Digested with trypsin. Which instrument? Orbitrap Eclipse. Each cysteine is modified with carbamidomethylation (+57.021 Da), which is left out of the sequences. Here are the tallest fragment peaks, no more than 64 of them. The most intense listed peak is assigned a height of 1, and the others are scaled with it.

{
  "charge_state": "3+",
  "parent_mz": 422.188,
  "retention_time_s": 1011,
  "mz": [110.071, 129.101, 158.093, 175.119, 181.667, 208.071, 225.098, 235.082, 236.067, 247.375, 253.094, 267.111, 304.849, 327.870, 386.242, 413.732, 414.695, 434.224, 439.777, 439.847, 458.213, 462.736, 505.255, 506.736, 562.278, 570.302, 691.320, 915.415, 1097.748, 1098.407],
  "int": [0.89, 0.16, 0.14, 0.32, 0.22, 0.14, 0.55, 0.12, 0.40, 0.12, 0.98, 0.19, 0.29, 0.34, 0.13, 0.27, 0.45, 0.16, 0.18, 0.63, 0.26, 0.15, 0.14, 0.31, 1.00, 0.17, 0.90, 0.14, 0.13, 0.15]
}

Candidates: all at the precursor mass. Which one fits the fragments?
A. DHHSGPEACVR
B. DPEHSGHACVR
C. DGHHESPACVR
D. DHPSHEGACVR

D fits best.

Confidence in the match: 99%
Peak annotations: 175.119 y1, 434.224 y3, 505.255 y4, 562.278 y5, 691.320 y6, 414.695 y7²⁺, 915.415 y8, 458.213 y8²⁺, 506.736 y9²⁺, 253.094 b2, 158.093 y1-NH3, 235.082 b2-H2O, 225.098 a2, 267.111 internal HE, 110.071 Imm-H